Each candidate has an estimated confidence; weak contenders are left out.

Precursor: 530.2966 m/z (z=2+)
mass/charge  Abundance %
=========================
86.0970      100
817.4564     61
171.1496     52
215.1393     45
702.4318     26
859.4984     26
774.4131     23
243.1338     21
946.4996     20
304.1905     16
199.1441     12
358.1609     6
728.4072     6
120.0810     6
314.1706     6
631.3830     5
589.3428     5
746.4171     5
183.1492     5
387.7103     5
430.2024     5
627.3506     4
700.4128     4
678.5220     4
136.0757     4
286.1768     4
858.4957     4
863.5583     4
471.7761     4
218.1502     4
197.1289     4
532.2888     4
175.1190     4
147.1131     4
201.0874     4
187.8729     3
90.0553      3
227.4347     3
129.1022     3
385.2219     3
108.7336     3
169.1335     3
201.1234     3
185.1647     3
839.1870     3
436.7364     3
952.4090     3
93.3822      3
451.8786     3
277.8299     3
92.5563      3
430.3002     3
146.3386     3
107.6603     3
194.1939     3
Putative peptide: LEDIRFPVA (0.99)
Modifications: none
Chemical formula: C49H78N12O14
Matched intensity: 61%
Backbone bonds with an ion: 7 of 8
Protein: Ribulose bisphosphate carboxylase large chain (cbbL, P54205)
Organism: Synechocystis sp.
Observed mass: 1058.579 Da
Specificity: one end was not made by the enzyme
Assignments:
immonium L/I	86.0970
y1	90.0553
immonium F	120.0810
int. PV-CO	169.1335
int. PV	197.1289
a2	215.1393
b2	243.1338
y3	286.1768
b3	358.1609
int. DIR	385.2219
b6++	387.7103
int. DIRF	532.2888
y5	589.3428
b5	627.3506
y6	702.4318
a6	746.4171
b6	774.4131
y7	817.4564
y8	946.4996

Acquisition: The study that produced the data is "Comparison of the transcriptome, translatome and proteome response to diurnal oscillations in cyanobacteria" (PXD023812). The sample under study is from Synechocystis sp. PCC 6803 substr. GT-I. Conditions of this sample: strain: PCC 6803 substrain GT-I; material: cells; medium: BG-11; setting: turbidostat photobioreactor, artificial day-night light regime, 7% CO2. Protein cleavage by trypsin. Acquired on Q Exactive HF with HCD.